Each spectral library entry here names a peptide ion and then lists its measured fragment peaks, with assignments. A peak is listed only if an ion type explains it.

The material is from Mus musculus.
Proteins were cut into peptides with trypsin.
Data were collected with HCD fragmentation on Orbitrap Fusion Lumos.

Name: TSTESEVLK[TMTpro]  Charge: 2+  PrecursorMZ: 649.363
[102.06,3] Imm-E
[161.09,4] a2
[171.08,8] b2-H2O
[189.09,8] b2
[272.12,10] b3-H2O
[300.12,11] internal STE-H2O
[305.21,8] whole tag
[316.15,4] internal SEV
[318.13,6] internal STE
[328.11,4] internal ESE-H2O
[346.13,2] internal ESE
[401.17,7] b4-H2O
[419.18,3] b4
[451.32,97] y1
[488.20,3] b5-H2O
[564.40,100] y2
[617.24,3] b6-H2O
[663.47,36] y3
[774.51,3] y4-H2O
[792.52,14] y4
[861.54,2] y5-H2O
[879.55,23] y5
[1008.59,4] y6
Probability: 99%

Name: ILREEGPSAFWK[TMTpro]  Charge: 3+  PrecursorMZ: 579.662
[102.05,2] Imm-E
[120.08,50] Imm-F
[159.09,42] Imm-W
[199.18,3] a2
[227.18,2] b2
[256.13,1] internal PSA
[305.22,8] whole tag
[306.16,6] internal FW-CO
[310.69,32] y2-NH3 2+
[319.20,4] y2 2+
[334.16,3] internal FW
[383.28,3] b3
[432.73,7] b8-H2O 2+
[441.74,2] b8 2+
[451.32,100] y1
[468.25,2] b9-H2O 2+
[512.32,2] b4
[613.37,2] a5
[620.37,2] y2-NH3
[623.35,1] b5-H2O
[637.40,68] y2
[641.36,10] b5
[643.83,3] b11 2+
[680.37,2] b6-H2O
[698.38,15] b6
[784.47,13] y3
[854.47,5] a8
[864.46,10] b8-H2O
[882.47,11] b8
[925.51,38] y5-NH3
[935.50,4] b9-H2O
[942.54,2] y5
[953.51,39] b9
[1072.58,31] a10
[1100.58,21] b10
Probability: 99%

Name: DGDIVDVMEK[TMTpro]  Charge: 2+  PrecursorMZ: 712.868
[102.06,4] Imm-E
[173.06,12] b2
[185.17,4] internal IV-CO
[213.16,4] internal IV
[215.10,8] internal VD
[270.07,4] b3-H2O
[286.14,6] internal GDI
[288.08,100] b3
[305.21,27] whole tag
[314.17,4] internal VDV
[328.19,8] internal DIV
[373.17,21] a4
[401.17,20] b4
[451.32,77] y1
[472.24,5] a5
[500.24,7] b5
[562.35,10] y2-H2O
[580.36,41] y2
[615.27,8] b6
[810.47,23] y4
[907.49,5] y5-H2O
[925.50,53] y5
[1024.57,20] y6
Probability: 99%